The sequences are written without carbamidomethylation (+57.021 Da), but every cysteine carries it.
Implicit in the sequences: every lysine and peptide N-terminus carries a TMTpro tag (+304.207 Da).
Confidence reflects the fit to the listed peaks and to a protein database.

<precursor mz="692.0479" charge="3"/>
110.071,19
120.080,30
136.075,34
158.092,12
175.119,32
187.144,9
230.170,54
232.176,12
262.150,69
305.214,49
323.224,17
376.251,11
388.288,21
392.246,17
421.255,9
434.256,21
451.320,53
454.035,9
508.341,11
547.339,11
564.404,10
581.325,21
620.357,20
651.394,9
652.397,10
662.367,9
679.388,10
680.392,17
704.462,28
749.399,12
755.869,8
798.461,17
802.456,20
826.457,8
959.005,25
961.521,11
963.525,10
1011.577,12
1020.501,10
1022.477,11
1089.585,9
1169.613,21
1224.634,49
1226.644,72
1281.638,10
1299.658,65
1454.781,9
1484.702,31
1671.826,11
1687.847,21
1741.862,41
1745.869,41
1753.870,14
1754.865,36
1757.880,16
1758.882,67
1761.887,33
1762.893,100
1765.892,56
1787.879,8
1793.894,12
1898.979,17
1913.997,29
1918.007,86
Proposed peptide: SLDEVSQPAQELK, carrying a sodium ion in place of a proton (+21.982 Da) at an undetermined site
Probability correct: 0.40
Other contenders: none in contention
Measured neutral mass: 2073.122 Da
Matched peaks:
* 305.214 = intact tag
* 392.246 = b1
* 451.320 = y1
* 564.404 = y2
* 620.357 = b3
* 749.399 = b4
* 826.457 = y4-NH3
* 1011.577 = y6
* 1454.781 = y10

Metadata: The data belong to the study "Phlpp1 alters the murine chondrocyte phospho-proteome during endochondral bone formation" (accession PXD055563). Species sampled: Mus musculus. Experimental condition: material: chondrocytes; extract: total protein (unenriched); fraction: 09. Enzyme: trypsin. Acquired on Orbitrap Fusion Lumos.